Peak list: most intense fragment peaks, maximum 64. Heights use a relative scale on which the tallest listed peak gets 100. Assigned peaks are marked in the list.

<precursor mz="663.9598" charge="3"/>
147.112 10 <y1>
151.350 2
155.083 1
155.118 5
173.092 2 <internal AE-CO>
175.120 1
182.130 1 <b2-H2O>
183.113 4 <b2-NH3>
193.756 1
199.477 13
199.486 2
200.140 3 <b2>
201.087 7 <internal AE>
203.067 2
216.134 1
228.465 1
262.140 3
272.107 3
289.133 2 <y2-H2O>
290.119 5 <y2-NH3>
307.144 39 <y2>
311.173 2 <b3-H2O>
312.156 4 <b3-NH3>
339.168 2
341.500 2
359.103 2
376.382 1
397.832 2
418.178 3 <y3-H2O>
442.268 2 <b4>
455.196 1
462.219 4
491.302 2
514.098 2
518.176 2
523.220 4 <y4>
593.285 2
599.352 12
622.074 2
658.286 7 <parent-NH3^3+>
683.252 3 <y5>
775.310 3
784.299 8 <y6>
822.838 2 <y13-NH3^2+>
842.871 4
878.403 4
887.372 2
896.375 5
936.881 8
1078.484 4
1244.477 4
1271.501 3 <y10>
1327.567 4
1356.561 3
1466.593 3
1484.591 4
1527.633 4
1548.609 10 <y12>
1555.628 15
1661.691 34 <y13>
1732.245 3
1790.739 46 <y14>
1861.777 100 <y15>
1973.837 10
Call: KAELNYSRDETC(cam)SEC(cam)K, 0.99
Formula: C79H128N24O32S2
Precursor mass error: +0.4 ppm
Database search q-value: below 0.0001

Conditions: The proteins had been digested by trypsin. Measured on Q Exactive.